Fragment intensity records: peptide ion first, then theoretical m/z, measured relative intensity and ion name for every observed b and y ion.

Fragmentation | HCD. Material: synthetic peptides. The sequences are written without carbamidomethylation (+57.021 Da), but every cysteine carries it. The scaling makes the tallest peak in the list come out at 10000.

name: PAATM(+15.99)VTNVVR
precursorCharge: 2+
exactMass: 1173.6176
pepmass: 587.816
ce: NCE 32
mass: [169.0972, 175.1190, 240.1343, 274.1874, 341.1819, 373.2558, 417.7287, 468.2526, 487.2987, 488.2173, 503.7711, 588.3464, 687.4148, 688.3334, 802.3763, 834.4502, 901.4448, 935.4979, 1006.5350, 1077.5721]
ab: [926, 534, 685, 170, 97, 123, 64, 164, 45, 6, 12, 10000, 367, 37, 31, 175, 5, 197, 266, 151]
ion: ["b2", "y1", "b3", "y2", "b4", "y3", "y7^2", "y8^2", "y4", "b5", "y9^2", "y5", "y6", "b7", "b8", "y7", "b9", "y8", "y9", "y10"]

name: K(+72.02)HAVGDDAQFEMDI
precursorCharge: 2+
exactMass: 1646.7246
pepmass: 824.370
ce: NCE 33
mass: [132.1019, 247.1288, 338.1823, 378.1693, 398.1852, 409.2194, 433.7038, 497.7331, 508.2878, 565.3093, 571.2673, 680.3362, 795.3632, 866.4003, 994.4589, 1141.5272, 1270.5698, 1401.6104, 1516.6373]
ab: [503, 2896, 3235, 1198, 1617, 2625, 2219, 1646, 2462, 684, 985, 1469, 3652, 4480, 10000, 1880, 2581, 614, 564]
ion: ["y1", "y2", "b2", "y3", "b7^2", "b3", "b8^2", "b9^2", "b4", "b5", "b10^2", "b6", "b7", "b8", "b9", "b10", "b11", "b12", "b13"]

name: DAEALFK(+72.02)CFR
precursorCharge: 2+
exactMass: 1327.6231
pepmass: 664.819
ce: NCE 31
mass: [175.1190, 187.0713, 316.1139, 322.1874, 387.1510, 482.2180, 500.2351, 571.7868, 647.3035, 682.3341, 847.4196, 942.4866, 1007.4503]
ab: [3235, 10000, 9609, 1477, 5981, 55, 751, 57, 587, 96, 317, 57, 68]
ion: ["y1", "b2", "b3", "y2", "b4", "y3", "b5", "y8^2", "b6", "y4", "b7", "y6", "b8"]

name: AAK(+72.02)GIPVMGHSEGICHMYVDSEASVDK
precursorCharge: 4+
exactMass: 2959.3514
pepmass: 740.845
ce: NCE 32
mass: [143.0815, 147.1128, 181.1077, 257.1552, 260.1423, 262.1397, 343.1976, 361.2082, 400.2191, 448.2402, 449.2468, 513.3031, 519.2773, 622.2792, 642.9451, 690.8087, 704.3339, 707.6385, 709.4243, 735.3519, 751.3187, 850.3788, 924.9313, 949.4473, 1055.9972, 1060.9542, 1112.5106, 1113.5106, 1243.5511, 1307.6412]
ab: [5342, 3621, 56, 165, 180, 3135, 10000, 825, 2479, 2035, 533, 1808, 1421, 370, 332, 1211, 801, 515, 489, 1257, 349, 1688, 883, 3628, 152, 817, 4189, 173, 1460, 136]
ion: ["b2", "y1", "y3^2", "b5^2", "y5^2", "y2", "b3", "y3", "b4", "y4", "b9^2", "b5", "y5", "y11^2", "y17^3", "y12^2", "b19^3", "y19^3", "b7", "y7", "y20^3", "y8", "b17^2", "y9", "b19^2", "y19^2", "y10", "b20^2", "y11", "b13"]